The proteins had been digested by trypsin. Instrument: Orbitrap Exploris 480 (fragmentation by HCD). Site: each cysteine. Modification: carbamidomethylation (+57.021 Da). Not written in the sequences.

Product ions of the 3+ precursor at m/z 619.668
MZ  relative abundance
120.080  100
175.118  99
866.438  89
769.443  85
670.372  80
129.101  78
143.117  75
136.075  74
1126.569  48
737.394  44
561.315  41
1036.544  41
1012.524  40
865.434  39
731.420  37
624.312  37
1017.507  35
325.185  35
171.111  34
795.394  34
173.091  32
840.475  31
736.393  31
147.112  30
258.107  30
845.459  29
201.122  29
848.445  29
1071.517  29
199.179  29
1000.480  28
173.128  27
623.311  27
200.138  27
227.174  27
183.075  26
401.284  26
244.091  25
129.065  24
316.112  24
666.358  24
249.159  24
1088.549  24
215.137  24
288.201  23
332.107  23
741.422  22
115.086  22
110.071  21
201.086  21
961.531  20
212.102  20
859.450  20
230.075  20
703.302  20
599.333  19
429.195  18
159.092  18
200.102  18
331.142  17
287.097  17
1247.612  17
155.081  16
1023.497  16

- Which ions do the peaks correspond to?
  y1 at 175.12 | int. AGD at 244.09 | int. GDN at 287.10 | y2 at 288.20 | int. DEA at 316.11 | int. IGC at 331.14 | y3 at 401.28 | int. LDEA at 429.20 | y4 at 561.32 | b5 at 599.33 | b6 at 670.37 | y6 at 731.42 | b7 at 769.44 | b8 at 840.48 | y7 at 845.46 | y9-NH3 at 1000.48 | b10 at 1012.52 | y9 at 1017.51 | y10-NH3 at 1071.52 | y10 at 1088.55 | b11 at 1126.57

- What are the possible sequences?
  KLLDEAVAGDNIGCLLR
P(correct): 99%
Likely also present: EAGIELSDFVR, charge 2, m/z 618.32; its peaks: b2 at 201.09 | b3 at 258.11 | y5 at 623.31 | y6 at 736.39 | y7 at 865.43